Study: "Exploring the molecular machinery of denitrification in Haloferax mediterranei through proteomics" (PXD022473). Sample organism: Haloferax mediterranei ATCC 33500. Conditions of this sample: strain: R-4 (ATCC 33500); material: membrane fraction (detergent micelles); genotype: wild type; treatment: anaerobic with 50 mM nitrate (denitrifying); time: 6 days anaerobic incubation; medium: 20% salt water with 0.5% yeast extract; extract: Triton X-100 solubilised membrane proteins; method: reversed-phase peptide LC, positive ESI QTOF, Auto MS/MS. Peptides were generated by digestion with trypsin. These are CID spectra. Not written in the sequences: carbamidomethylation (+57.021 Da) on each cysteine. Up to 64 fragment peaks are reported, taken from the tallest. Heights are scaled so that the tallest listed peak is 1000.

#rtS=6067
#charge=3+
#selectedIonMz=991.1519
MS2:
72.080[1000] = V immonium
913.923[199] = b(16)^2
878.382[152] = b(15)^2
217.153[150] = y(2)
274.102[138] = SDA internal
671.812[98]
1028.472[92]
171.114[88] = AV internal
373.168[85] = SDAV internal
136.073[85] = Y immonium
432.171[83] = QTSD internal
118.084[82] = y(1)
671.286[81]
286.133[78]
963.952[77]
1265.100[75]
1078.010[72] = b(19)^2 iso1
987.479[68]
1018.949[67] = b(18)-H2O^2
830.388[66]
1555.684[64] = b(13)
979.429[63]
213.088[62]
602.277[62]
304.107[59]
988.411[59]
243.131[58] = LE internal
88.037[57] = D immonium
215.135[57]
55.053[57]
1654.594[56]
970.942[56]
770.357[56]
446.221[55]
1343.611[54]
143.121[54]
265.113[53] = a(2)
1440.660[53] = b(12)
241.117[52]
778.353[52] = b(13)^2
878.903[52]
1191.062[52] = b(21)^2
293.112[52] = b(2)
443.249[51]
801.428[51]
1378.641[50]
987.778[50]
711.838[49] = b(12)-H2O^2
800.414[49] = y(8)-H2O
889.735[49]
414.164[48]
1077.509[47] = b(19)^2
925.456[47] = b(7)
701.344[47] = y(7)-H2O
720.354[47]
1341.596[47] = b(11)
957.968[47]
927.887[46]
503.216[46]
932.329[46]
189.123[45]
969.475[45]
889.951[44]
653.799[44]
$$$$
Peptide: EYVPHWLETEGVDAEAVEVVQTSDAVV
Probability correct: 0.90
Competing matches: none in contention
Modified residues: none
Intensity explained: 57%
Bonds covered: 11 of 26
Taxon: Haloferax mediterranei
Precursor neutral mass: 2970.434 Da